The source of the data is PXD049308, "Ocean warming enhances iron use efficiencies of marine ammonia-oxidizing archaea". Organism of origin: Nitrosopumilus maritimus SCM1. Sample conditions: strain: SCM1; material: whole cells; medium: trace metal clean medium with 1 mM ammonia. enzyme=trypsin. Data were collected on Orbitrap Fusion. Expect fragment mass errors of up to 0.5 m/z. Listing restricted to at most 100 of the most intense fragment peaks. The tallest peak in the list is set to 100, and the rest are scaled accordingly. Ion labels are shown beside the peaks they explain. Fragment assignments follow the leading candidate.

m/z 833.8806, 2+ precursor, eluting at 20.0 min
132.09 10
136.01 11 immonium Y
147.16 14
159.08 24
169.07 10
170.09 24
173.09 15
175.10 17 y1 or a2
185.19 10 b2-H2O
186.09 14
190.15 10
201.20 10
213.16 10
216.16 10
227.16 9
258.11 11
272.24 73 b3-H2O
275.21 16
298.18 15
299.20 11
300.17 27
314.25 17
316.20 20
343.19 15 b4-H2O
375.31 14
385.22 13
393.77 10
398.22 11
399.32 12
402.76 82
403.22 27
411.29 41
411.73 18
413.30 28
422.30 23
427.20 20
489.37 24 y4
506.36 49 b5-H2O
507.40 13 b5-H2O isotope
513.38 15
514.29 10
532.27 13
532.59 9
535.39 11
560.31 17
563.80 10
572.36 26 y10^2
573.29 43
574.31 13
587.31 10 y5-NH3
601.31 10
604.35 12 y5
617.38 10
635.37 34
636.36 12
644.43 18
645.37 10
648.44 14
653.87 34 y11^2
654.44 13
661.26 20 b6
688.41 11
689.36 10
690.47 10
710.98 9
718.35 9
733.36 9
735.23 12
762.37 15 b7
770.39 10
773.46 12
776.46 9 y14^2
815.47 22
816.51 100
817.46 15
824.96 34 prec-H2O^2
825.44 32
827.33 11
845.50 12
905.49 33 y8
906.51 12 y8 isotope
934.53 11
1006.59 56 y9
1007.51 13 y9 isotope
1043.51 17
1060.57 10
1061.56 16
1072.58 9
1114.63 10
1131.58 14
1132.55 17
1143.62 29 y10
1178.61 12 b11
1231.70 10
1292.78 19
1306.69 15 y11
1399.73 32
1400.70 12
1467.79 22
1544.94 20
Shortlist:
* DSSAYHTGMLDINSR	high, 98%
Modified residues: none; Elemental formula: C68H107N21O26S; Calculated mass: 1665.7417 Da; Mass error: +3.0 ppm; Explained intensity: 29%; Backbone bonds with an ion: 7 of 14; Protein: Glycosyl transferase family 2 (Nmar_0444, A9A5E1); Neutral mass: 1665.747 Da